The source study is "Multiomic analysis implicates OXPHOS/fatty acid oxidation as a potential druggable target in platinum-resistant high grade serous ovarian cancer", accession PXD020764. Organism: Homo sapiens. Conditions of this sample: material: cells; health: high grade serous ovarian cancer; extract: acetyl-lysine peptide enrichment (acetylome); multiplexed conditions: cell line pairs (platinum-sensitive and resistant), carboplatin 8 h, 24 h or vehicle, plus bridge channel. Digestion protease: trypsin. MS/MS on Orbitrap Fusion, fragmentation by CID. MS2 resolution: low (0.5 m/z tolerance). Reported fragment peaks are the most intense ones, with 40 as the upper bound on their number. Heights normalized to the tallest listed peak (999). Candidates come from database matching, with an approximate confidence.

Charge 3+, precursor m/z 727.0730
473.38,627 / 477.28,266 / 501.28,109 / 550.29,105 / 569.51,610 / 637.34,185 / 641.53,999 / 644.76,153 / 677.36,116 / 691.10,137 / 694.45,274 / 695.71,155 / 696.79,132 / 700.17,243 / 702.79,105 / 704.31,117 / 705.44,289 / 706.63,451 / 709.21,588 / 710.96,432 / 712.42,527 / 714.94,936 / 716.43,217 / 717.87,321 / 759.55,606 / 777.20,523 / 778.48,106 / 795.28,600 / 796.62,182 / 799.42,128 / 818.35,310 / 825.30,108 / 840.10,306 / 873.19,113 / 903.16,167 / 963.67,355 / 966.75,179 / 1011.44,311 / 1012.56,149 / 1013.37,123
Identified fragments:
473.38	a3
501.28	b3
637.34	b5-H2O
825.30	b6
840.10	y14(2+)
903.16	b14(2+)
Match: [TMT6plex]-AAEPGK[Acetyl]LEQVRPQELSR, probability 0.60